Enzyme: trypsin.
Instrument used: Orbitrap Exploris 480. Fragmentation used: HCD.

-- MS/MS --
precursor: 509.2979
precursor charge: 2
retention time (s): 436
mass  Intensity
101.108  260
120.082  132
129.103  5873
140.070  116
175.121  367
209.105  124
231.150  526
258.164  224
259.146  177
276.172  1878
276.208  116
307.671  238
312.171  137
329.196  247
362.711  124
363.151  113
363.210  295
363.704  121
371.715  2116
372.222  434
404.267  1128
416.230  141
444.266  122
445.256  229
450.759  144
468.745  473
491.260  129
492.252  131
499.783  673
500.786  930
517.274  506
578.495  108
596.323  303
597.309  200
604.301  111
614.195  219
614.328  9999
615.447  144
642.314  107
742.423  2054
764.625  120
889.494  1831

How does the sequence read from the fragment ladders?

The uncharged mass of the precursor at m/z 509.2979 (2+) is 1016.581 Da.

y ladder (C-terminus first), start = water + proton (19.018):
y1 175.121: +156.103 = R
y3 329.196: +154.075 = possibly G + P (order not shown)
y4 416.230: +87.034 = S
y5 517.274: +101.044 = T
y6 614.328: +97.054 = P
y7 742.423: +128.095 = K
y8 889.494: +147.071 = F
Taking the last y ion from MH+ leaves 128.09 = K

Start at 1.007 (a proton) and follow the b series from the N-terminus:
b2 276.172: +275.165 = possibly F + K (order not shown)
b3 404.267: +128.095 = K

Together the steps give KFKPTS[154.075 Da]R, with each open stretch written as its mass.

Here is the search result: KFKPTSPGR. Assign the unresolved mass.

The gap of 154.075 is PG, calculated 154.074.
Total: 1016.577 Da calculated, 1016.581 Da from the precursor.

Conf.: almost certain, 99%
Assignments:
614.328	y6
371.715	y7²⁺
742.423	y7
276.172	b2
889.494	y8
404.267	b3
500.786	prec-NH3²⁺
517.274	y5
175.121	y1
596.323	y6-H2O
101.108	a1
329.196	y3
307.671	y6²⁺
445.256	y8²⁺
258.164	b2-H2O
597.309	y6-NH3
259.146	b2-NH3
416.230	y4
312.171	y3-NH3
120.082	F immonium
362.711	y7-H2O²⁺